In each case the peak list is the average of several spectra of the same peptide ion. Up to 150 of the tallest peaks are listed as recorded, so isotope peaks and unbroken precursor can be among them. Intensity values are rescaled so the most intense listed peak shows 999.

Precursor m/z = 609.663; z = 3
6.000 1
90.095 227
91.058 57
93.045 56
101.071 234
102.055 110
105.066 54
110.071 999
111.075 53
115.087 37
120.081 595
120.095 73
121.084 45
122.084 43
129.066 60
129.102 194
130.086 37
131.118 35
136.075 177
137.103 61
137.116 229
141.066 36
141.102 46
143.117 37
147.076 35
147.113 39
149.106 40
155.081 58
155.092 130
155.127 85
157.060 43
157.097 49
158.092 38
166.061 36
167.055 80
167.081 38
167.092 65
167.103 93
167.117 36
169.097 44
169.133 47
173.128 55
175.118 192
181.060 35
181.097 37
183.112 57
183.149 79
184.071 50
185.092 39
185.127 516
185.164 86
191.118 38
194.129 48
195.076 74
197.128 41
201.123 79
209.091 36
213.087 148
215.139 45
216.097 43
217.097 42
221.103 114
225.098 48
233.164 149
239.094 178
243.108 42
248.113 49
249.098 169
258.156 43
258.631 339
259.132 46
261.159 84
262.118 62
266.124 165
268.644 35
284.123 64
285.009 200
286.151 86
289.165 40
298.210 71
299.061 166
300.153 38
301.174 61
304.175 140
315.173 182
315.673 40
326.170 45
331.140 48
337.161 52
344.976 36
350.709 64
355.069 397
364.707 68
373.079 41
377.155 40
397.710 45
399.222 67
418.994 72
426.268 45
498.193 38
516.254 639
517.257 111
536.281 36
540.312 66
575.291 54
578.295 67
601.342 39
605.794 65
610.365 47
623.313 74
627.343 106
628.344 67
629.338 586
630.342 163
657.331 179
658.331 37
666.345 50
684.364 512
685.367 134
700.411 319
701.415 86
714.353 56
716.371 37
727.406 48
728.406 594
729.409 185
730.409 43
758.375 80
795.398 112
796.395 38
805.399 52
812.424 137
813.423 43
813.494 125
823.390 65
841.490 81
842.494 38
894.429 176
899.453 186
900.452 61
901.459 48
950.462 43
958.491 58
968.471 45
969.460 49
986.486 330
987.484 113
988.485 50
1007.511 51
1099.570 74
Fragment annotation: 185.127: y1, 298.210: y2, 426.268: y3, 540.312: y4, 627.343: y5, 684.364: y6, 812.424: y7, 899.453: y8, 986.486: y9, 1099.570: y10, 304.175: b2, 516.254: b4, 258.631: b4^2, 629.338: b5, 315.173: b5^2, 728.406: b6, 364.707: b6^2, 841.490: b7, 167.117: y1-H2O, 795.398: y7-NH3, 397.710: y7-H2O^2, 968.471: y9-H2O, 969.460: y9-NH3, 601.342: a5, 700.411: a6, 813.494: a7, 173.128: IS-CO internal, 183.112: IS-H2O internal, 185.092: PD-CO internal, 201.123: IS internal, 213.087: PD internal, 216.097: SQ internal, 243.108: NQ internal, 326.170: PDL internal, 101.071: imm(Q), 110.071: imm(H), 111.075: imm(H) iso1, 259.132: b4^2 iso1, 315.673: b5^2 iso1, 517.257: b4 iso1, 628.344: y5 iso1, 630.342: b5 iso1, 685.367: y6 iso1, 701.415: a6 iso1, 729.409: b6 iso1, 730.409: b6 iso2, 796.395: y7-NH3 iso1, 813.423: y7 iso1, 842.494: b7 iso1, 900.452: y8 iso1, 901.459: y8 iso2, 987.484: y9 iso1, 988.485: y9 iso2
Proposed peptide: R(+10)HPDLVISSQGSNQLR(+10) - 99%
Chemical formula: C63[13C]12H127N19[15N]8O25
Monoisotopic mass: 1825.9662 Da
Matched intensity: 52%
Bonds covered: 13 of 15
Species: Escherichia coli
Order not fixed by the main ion series: R1-H2, P3-D4

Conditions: Biological source: Escherichia coli. Peptides were fragmented with HCD.